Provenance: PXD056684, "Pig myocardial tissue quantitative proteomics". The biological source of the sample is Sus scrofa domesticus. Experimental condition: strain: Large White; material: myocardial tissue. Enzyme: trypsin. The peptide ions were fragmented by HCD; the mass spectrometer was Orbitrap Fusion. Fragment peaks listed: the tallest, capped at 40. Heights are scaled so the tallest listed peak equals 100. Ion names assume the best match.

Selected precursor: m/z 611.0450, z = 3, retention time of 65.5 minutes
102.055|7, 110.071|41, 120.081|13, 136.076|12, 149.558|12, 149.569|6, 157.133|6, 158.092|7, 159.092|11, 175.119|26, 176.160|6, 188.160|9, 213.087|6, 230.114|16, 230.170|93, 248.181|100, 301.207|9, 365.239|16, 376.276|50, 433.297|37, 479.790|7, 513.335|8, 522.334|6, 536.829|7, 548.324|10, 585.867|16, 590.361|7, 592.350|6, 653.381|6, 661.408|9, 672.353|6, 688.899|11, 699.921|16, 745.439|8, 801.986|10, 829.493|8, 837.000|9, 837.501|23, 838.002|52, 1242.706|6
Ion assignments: 102.06 [imm E], 230.17 [tag ion], 301.21 [b1], 376.28 [y1], 433.30 [y2], 479.79 [b5(2+)], 548.32 [y3], 585.87 [b7(2+)], 661.41 [y4], 699.92 [b9(2+)]
Ranked matches:
1) [TMT6plex]-AENGK[TMT6plex]LVIN[Deamidated]GK[TMT6plex]: firm, 99%
PTMs: a TMT 6/10/11-plex tag on the N-terminus, a TMT 6/10/11-plex tag on K5, deamidation on N9 and a TMT 6/10/11-plex tag on K11; Calculated monoisotopic mass: 1830.1183 Da; Intensity explained: 35%; Bond coverage: 6 of 10; Stretches of unproven order: E2-K5, L6-V7